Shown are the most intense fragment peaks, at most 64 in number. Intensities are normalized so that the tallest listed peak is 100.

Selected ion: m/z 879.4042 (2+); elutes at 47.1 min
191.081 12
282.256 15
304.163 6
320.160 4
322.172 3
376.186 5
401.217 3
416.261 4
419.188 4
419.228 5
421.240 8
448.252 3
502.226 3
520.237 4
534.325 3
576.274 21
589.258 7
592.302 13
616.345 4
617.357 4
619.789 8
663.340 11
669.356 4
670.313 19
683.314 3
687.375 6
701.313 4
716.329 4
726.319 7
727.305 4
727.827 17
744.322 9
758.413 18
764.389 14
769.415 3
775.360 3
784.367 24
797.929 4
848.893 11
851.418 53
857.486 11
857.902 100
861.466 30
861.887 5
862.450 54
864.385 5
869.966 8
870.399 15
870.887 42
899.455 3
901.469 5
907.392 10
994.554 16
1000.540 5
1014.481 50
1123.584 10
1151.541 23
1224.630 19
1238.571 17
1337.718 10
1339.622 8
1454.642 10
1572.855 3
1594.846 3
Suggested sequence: [+43.0058]-FLDTSHYSTAGSSSVR
ID confidence: 99%
Could also be: none in contention
Monoisotopic mass: 1756.8016 Da
Precursor mass error: -4.4 ppm
Explained intensity: 51%
Cleavages seen: 11 of 15
Species: Homo sapiens
Measured neutral mass: 1756.794 Da
Stretches of unproven order: G11-S12, S13-R16
Annotation:
m/z 448.25: y4
m/z 592.30: y6
m/z 663.34: y7
m/z 764.39: y8
m/z 851.42: y9
m/z 1014.48: y10
m/z 1151.54: y11
m/z 576.27: y11^2+
m/z 1238.57: y12
m/z 619.79: y12^2+
m/z 1339.62: y13
m/z 670.31: y13^2+
m/z 1454.64: y14
m/z 727.83: y14^2+
m/z 784.37: y15^2+
m/z 191.08: b1
m/z 304.16: b2
m/z 419.19: b3
m/z 520.24: b4
m/z 744.32: b6
m/z 907.39: b7
m/z 775.36: y15-H2O^2+
m/z 502.23: b4-H2O
m/z 589.26: b5-H2O
m/z 726.32: b6-H2O
m/z 716.33: a6
m/z 870.40: precursor-H2O^2+
m/z 870.89: precursor-NH3^2+

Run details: Source species: Homo sapiens. The digesting enzyme was trypsin. Acquired with HCD fragmentation.